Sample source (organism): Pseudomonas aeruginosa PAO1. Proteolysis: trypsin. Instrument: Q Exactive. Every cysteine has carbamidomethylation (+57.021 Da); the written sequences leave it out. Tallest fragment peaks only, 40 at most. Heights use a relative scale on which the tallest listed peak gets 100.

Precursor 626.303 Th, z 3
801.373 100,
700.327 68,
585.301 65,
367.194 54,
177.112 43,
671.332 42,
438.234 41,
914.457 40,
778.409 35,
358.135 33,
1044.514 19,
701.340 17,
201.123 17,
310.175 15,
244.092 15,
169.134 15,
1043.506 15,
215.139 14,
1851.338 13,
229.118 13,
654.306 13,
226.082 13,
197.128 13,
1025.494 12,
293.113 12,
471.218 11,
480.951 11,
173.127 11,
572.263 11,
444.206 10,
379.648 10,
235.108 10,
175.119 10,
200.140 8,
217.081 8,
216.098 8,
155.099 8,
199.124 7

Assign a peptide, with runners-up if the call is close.
VTNENLYELTDFAGYK
Probability correct: 0.99

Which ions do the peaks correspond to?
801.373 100 y(7)+,
700.327 68 y(6)+,
585.301 65 y(5)+,
367.194 54 y(3)+,
177.112 43 ?,
671.332 42 b(6)+,
438.234 41 y(4)+,
914.457 40 y(8)+,
778.409 35 ?,
358.135 33 internal NEN,
1044.514 19 y(9)+ 13C,
701.340 17 ?,
201.123 17 b(2)+,
310.175 15 y(2)+,
244.092 15 internal NE,
169.134 15 ?,
1043.506 15 y(9)+,
215.139 14 internal LT,
1851.338 13 ?,
229.118 13 ?,
654.306 13 b(6)-NH3+,
226.082 13 internal NE-H2O,
197.128 13 internal LT-H2O,
1025.494 12 y(9)-H2O+,
293.113 12 internal YE,
471.218 11 internal NENL,
480.951 11 ?,
173.127 11 a(2)+,
572.263 11 ?,
444.206 10 b(4)+,
379.648 10 ?,
235.108 10 ?,
175.119 10 ?,
200.140 8 ?,
217.081 8 internal TD,
216.098 8 internal TN,
155.099 8 ?,
199.124 7 ?

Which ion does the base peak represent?
m/z 801.373 corresponds to y(7)+, i.e. the last 7 residues (TDFAGYK), charge 1+.